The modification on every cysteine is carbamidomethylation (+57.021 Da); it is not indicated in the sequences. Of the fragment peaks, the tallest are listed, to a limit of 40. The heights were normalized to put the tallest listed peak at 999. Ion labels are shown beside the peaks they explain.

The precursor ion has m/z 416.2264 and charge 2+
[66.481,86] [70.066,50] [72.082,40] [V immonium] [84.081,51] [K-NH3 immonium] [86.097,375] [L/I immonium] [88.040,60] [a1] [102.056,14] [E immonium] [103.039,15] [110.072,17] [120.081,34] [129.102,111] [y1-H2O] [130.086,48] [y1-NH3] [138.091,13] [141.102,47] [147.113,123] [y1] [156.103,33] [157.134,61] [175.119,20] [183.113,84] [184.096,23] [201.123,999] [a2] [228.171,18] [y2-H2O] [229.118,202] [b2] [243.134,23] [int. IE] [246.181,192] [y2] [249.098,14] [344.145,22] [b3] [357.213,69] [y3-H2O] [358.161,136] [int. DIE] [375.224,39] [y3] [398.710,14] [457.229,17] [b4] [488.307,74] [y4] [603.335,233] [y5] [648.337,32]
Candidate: DLDIEVK - 0.99
Modified residues: none | Molecular formula: C36H62N8O14 | Theoretical neutral mass: 830.4385 Da | Explained intensity: 84% | Bond coverage: 5 of 6 | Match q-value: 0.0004 | Taxon: Myxococcus xanthus | Order taken from the database: D1-L2

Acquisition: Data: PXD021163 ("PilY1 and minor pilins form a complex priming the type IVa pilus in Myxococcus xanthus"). This sample is of Myxococcus xanthus DK 1622 origin. Proteins were digested with trypsin. Mass spectrometer: Q Exactive.